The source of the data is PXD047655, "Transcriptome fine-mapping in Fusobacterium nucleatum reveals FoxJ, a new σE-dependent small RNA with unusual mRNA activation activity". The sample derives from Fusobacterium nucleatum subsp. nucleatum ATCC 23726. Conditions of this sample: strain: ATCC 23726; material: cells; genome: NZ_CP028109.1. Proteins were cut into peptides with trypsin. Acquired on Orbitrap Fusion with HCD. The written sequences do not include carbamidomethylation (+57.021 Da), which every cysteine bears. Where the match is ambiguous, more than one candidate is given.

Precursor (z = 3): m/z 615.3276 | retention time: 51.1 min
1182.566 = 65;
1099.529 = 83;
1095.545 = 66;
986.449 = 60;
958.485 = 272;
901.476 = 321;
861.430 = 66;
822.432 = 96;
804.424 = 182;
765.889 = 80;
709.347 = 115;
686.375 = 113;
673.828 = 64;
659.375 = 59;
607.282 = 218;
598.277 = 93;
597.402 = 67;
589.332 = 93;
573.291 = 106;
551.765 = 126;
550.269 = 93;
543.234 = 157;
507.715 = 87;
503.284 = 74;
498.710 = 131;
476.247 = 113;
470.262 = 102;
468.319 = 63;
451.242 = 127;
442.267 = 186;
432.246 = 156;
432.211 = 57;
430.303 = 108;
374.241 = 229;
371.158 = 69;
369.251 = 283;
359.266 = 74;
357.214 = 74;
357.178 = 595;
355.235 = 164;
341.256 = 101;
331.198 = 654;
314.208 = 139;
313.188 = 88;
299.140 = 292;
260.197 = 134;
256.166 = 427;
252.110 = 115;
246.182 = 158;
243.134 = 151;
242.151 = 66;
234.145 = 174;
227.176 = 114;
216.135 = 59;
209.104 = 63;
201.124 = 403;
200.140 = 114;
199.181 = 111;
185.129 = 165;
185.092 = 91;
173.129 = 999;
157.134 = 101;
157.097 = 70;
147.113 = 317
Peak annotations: 147.11 = y1, 157.10 = y3-H2O++, 173.13 = a2, 201.12 = b2, 216.14 = y2-H2O, 234.15 = y2, 313.19 = y3-H2O, 314.21 = b3, 331.20 = y3, 432.25 = y4, 659.38 = y6, 673.83 = y12++, 709.35 = y13++, 765.89 = y14++, 822.43 = y15++, 861.43 = y8, 958.49 = y9, 1095.55 = y10
Interpretation: SIILAHNHPSDNITPSK
Match confidence: very high, 99%
Next best: none
Modifications: none | Precursor error: +1.2 ppm | Cleavages seen: 12 of 16 | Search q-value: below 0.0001 | Source protein: UPF0758 protein FN0909 (FN0909, Q8RF15) | Observed mass: 1842.961 Da
Looks chimeric with: YYPSQLSGGQK, 2+, precursor 614.30. Ions: 476.25 = y5, 589.33 = y6, 804.42 = y8, 901.48 = y9